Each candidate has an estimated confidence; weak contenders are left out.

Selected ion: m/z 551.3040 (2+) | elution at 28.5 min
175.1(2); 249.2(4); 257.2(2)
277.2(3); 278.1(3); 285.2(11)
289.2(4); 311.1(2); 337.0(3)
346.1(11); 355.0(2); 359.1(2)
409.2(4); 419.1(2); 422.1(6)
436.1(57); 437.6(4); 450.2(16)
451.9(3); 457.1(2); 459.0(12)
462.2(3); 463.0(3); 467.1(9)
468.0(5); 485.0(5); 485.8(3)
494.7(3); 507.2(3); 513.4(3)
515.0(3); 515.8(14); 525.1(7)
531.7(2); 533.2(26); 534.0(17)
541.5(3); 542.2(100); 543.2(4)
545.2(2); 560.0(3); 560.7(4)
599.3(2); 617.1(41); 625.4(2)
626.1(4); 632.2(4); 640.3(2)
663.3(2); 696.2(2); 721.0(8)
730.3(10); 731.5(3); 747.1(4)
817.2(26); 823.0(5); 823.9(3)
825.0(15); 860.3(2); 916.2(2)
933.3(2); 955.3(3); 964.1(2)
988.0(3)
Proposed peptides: {"QGVSLGTLGNR": "very high"}
Modifications: none
Chemical formula: C45H80N16O16
Theoretical neutral mass: 1100.5938 Da
Precursor error: -0.3 ppm
Bond coverage: 8 of 10
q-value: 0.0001
Peak identities: y1 (175.1); b3 (285.2); y2 (289.2); y3 (346.1); b4-NH3 (355.0); a5 (457.1); y4 (459.0); b5-H2O (467.1); b5 (485.0); b6-NH3 (525.1); y5 (560.0); y6 (617.1); b7-H2O (625.4); b7-NH3 (626.1); y7 (730.3); y7 iso1 (731.5); y8 (817.2)

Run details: The peptides result from digestion with trypsin. Precursors were fragmented using CID; instrument: Orbitrap Fusion Lumos. The fragment scans are low resolution (about ±0.5 m/z).